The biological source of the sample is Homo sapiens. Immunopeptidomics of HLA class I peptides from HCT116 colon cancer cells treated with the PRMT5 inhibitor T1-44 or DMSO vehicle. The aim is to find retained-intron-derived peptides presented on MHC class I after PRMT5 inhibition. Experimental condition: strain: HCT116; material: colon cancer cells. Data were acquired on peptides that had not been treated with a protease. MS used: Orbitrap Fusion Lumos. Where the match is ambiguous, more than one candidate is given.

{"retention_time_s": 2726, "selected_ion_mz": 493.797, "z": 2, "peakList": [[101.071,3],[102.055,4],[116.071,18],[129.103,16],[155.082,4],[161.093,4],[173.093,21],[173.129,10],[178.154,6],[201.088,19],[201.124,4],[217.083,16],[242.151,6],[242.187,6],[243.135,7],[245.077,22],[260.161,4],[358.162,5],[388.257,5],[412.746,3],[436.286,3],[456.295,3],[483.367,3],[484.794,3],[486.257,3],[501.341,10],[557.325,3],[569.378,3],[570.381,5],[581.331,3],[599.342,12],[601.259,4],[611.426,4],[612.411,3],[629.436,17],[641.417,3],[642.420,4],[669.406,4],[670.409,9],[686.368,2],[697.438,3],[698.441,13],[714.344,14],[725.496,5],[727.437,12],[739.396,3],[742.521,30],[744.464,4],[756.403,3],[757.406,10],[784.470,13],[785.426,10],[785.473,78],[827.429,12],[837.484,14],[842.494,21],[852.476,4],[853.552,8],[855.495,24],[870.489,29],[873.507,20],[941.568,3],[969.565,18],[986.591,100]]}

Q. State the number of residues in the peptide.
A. It has 8 residues.

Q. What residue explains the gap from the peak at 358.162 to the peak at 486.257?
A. Gap: 128.095 | Match: lysine (K) | Residue mass: 128.095

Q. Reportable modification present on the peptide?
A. No, none to report.

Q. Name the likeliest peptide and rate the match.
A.
  DELKLKQL (90%)

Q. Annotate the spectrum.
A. 986.591 is precursor; 742.521 is y6; 855.495 is b7; 245.077 is b2; 629.436 is y5; 217.083 is a2; 837.484 is b7-H2O; 727.437 is b6; 599.342 is b5; 501.341 is y4; 853.552 is y7-H2O; 243.135 is y2-NH3; 242.151 is y2-H2O; 388.257 is y3; 358.162 is b3; 725.496 is y6-NH3; 260.161 is y2; 102.055 is Imm-E; 581.331 is b5-H2O; 612.411 is y5-NH3; 436.286 is y7++; 486.257 is b4; 484.794 is precursor-H2O++; 483.367 is int. LKLK; 101.071 is Imm-Q

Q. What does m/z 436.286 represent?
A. For m/z 436.286, the assignment is y7++: the last 7 residues (ELKLKQL), charge 2+.

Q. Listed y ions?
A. y2, y3, y4, y5, y6 and y7.